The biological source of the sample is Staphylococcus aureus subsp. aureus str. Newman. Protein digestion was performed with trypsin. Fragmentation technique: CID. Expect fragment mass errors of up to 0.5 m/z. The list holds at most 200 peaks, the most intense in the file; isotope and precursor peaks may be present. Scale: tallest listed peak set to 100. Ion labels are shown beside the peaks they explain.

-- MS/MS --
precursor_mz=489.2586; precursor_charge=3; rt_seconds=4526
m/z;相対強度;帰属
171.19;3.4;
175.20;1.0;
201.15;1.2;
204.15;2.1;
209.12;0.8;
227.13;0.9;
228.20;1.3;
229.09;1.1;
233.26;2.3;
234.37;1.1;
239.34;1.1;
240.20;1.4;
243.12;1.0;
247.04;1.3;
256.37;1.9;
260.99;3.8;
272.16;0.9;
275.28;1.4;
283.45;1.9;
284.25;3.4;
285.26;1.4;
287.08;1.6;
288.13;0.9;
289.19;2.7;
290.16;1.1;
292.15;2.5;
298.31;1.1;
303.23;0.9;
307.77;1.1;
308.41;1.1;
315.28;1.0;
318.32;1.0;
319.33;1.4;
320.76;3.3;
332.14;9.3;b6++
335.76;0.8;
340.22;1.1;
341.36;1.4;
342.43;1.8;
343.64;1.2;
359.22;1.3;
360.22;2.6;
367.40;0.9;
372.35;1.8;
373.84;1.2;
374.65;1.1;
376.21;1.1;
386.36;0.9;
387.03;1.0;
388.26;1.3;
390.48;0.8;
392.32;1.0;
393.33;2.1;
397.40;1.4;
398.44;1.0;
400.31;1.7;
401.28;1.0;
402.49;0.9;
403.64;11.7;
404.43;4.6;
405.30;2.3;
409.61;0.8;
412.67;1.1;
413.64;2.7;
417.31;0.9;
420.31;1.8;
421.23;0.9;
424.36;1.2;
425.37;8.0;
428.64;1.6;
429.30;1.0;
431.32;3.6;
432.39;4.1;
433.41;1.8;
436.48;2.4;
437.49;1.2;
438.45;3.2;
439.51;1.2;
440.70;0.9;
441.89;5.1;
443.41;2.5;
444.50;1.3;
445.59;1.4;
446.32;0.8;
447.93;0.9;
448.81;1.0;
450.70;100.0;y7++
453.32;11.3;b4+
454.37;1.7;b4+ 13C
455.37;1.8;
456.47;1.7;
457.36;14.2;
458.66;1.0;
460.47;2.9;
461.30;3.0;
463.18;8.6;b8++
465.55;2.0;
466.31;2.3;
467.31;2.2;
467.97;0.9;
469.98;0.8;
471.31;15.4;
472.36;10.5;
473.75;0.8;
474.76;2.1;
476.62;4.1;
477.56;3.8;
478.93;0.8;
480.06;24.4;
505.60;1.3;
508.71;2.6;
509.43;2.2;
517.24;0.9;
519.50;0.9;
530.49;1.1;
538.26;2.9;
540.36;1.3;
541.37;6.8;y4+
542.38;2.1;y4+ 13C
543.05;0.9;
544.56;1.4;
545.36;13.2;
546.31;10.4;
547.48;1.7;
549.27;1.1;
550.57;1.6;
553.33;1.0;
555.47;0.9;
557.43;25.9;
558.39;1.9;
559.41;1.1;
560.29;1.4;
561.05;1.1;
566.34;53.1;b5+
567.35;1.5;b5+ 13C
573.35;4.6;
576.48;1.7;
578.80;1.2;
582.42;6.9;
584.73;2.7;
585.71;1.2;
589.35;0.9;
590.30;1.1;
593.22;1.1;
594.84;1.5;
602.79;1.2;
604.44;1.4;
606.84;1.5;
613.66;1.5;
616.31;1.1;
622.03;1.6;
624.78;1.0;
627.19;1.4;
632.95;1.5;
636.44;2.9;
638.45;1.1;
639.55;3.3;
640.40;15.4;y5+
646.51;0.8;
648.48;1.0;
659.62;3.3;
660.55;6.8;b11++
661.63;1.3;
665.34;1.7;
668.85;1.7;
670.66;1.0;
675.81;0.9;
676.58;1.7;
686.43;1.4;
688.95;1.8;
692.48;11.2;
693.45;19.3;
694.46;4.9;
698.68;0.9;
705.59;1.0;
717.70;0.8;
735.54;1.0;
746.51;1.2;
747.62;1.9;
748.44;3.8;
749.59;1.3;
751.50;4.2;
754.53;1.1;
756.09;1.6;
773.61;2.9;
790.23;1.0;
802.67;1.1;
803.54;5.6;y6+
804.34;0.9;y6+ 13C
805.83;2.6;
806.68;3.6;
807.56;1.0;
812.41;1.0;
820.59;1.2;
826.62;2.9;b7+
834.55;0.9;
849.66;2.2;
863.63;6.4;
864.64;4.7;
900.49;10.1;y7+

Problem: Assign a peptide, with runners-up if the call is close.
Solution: HMALLPYVK(+8.01)EEQ
Match confidence: almost certain, 99%

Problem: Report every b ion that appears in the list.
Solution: b4, b5, b6, b7, b8 and b11.

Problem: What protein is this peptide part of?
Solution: Small ribosomal subunit protein bS18 (rpsR, A6QE49), residues 69 to 80.

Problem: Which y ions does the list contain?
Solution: y4, y5, y6 and y7.